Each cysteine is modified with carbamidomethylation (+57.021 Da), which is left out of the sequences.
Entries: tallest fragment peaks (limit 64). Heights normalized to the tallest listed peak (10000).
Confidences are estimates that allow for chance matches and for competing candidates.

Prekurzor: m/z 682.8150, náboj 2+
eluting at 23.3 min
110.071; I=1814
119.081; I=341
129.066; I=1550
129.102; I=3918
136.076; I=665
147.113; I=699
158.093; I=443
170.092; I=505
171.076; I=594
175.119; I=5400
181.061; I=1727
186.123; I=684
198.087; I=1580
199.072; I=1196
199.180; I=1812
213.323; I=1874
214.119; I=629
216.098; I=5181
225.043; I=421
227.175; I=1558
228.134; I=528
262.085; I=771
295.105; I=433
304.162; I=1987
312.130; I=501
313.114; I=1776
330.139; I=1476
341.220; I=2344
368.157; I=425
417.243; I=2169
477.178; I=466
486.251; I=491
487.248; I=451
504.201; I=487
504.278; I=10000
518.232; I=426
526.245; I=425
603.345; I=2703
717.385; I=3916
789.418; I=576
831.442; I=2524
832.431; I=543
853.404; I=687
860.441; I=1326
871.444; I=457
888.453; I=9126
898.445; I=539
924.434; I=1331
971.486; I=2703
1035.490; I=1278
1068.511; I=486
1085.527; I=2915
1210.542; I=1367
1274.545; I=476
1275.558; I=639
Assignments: 175.119 is y1 +R, 304.162 is y2 +E, 417.243 is y3 +L, 504.278 is y4 +S, 603.345 is y5 +V, 717.385 is y6 +N, 888.453 is y8 +GN, 1035.490 is y9 +M[+15.9949], 216.098 is b2 +TN, 330.139 is b3 +N, 477.178 is b4 +M[+15.9949], 158.093 is y1-NH3, 487.248 is y4-NH3, 971.486 is y9-CH4SO, 1085.527 is y10-CH4SO, 198.087 is b2-H2O, 199.072 is b2-NH3, 312.130 is b3-H2O, 313.114 is b3-NH3, 186.123 is NV-CO internal, 214.119 is NV internal, 262.085 is NM[+15.9949] internal
Ranking:
  TNNM[+15.9949]GNNVSLER [near certain, 99%]
Molecular formula: C52H89N19O22S
Calculated mass: 1363.6150 Da
Explained intensity: 63%
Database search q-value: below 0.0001
From protein: Large ribosomal subunit protein eL22 (DPMN_129218, A0A9D4K0B8)
Organism: Dreissena polymorpha
Observed mass: 1363.615 Da
Order not shown by the fragments: T1-N2, G5-N6

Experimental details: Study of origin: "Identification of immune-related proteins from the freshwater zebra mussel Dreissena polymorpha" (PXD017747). Organism of origin: Dreissena polymorpha. The protease here was trypsin. Instrument | Q Exactive HF.